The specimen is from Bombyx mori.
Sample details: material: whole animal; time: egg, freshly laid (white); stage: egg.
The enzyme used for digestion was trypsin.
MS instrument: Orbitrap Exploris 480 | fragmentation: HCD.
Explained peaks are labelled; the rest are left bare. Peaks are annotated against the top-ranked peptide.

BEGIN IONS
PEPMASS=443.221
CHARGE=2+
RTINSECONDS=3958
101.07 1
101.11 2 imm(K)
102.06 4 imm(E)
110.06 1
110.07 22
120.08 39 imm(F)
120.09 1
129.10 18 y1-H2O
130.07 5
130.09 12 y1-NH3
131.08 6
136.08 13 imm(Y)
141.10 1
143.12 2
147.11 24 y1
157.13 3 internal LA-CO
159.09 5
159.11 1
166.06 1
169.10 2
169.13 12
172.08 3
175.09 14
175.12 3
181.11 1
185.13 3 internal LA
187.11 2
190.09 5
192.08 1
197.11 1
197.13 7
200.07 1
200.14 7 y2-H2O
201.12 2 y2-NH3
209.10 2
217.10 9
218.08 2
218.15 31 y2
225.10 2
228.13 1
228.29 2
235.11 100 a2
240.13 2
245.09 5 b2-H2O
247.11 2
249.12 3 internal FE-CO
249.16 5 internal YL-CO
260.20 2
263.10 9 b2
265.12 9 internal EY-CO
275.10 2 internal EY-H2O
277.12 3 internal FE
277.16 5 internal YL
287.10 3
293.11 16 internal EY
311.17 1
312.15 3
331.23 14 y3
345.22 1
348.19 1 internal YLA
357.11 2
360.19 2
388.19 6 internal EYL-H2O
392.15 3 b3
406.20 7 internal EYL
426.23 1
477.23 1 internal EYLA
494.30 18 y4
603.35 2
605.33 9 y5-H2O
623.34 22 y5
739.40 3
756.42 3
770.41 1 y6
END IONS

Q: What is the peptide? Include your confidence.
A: DFEYLAK
Chance of being right: 99%
Also possible: n/a

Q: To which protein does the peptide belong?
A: Aldehyde dehydrogenase domain-containing protein (101740694, A0A8R2APB6), residues 86 to 92.

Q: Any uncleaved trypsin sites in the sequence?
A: None present.

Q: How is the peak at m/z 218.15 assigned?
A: The ion observed at m/z 218.15 is y2. It represents the last 2 residues (AK), charge 1+.